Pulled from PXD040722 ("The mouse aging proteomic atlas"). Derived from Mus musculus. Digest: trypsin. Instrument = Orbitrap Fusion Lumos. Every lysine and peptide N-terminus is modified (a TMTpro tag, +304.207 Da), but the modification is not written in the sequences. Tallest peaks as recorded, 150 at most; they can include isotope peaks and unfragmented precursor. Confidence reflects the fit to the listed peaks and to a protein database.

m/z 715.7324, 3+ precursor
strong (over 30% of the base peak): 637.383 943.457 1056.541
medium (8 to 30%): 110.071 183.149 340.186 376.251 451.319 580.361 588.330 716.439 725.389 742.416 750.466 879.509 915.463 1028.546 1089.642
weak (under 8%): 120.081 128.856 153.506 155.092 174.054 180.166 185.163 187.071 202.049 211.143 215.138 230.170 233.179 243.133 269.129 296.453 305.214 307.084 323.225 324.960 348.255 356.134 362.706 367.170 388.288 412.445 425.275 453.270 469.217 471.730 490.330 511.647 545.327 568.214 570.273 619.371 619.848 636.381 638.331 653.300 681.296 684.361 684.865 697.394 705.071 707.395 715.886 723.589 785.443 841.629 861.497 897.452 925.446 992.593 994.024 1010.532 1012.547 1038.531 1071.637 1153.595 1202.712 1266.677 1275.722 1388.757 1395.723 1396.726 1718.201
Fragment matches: 451.319 -> y1, 580.361 -> y2, 637.383 -> y3, 750.466 -> y4, 879.509 -> y5, 992.593 -> y6, 1089.642 -> y7, 545.327 -> y7^2, 376.251 -> b1, 588.330 -> b3, 725.389 -> b4, 943.457 -> b5, 1056.541 -> b6, 1153.595 -> b7, 1266.677 -> b8, 1395.723 -> b9, 619.371 -> y3-H2O, 861.497 -> y5-H2O, 1071.637 -> y7-H2O, 925.446 -> b5-H2O, 1038.531 -> b6-H2O, 348.255 -> a1, 697.394 -> a4, 915.463 -> a5, 1028.546 -> a6, 183.149 -> LP-CO internal, 187.071 -> GE internal, 211.143 -> LP internal, 215.138 -> LE-CO internal, 243.133 -> LE internal, 340.186 -> PLE internal, 356.134 -> HW(diox) internal, 453.270 -> LPLE internal, 469.217 -> HW(diox)L internal, 568.214 -> PDHW(diox) internal, 681.296 -> PDHW(diox)L internal, 110.071 -> Imm-H, 305.214 -> cleaved tag, 1396.726 -> b9 M+1
Candidates, best first:
* APDHW(diox)LPLEIGEK (0.90)
Monoisotopic mass: 2144.1763 Da | Error: -0.4 ppm | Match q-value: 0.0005 | Protein's organism: Mus musculus | Observed mass: 2144.175 Da | Stretches of unproven order: P2-D3